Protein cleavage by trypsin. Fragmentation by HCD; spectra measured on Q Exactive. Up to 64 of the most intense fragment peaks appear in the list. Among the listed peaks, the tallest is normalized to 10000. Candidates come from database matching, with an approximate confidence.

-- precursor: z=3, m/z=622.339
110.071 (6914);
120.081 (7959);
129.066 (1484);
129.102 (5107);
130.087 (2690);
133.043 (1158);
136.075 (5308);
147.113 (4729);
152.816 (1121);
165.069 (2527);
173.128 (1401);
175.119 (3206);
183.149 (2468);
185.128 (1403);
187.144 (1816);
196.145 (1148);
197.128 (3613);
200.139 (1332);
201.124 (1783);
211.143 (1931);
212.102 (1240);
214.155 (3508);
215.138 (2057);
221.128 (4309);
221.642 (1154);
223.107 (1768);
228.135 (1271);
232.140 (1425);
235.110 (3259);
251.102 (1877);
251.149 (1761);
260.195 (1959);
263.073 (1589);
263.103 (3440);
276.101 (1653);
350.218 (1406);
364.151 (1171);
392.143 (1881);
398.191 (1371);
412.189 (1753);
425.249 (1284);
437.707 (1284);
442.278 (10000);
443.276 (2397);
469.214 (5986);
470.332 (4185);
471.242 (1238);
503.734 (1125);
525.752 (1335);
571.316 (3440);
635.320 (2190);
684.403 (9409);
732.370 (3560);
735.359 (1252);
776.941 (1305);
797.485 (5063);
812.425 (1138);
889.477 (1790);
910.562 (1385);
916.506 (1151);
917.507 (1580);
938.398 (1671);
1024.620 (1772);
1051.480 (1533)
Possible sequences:
1. QIDM(ox)LSHNIILEPIGR | confident, 99%
Modified residues: oxidation on M4
Molecular formula: C81H137N23O25S
Cleavages seen: 9 of 15
Observed mass: 1863.995 Da
Order not fixed by the main ion series: Q1-I2, D3-H7, P13-I14
Identified fragments:
175.119 → y1+
232.140 → y2+
442.278 → y4+
221.642 → y4++
571.316 → y5+
684.403 → y6+
797.485 → y7+
910.562 → y8+
1024.620 → y9+
812.425 → y14++
425.249 → y4-NH3+
412.189 → b7-H2O++
938.398 → b8-NH3+
469.214 → b8-H2O++
1051.480 → b9-NH3+
525.752 → b9-H2O++
214.155 → a2+
110.071 → H immonium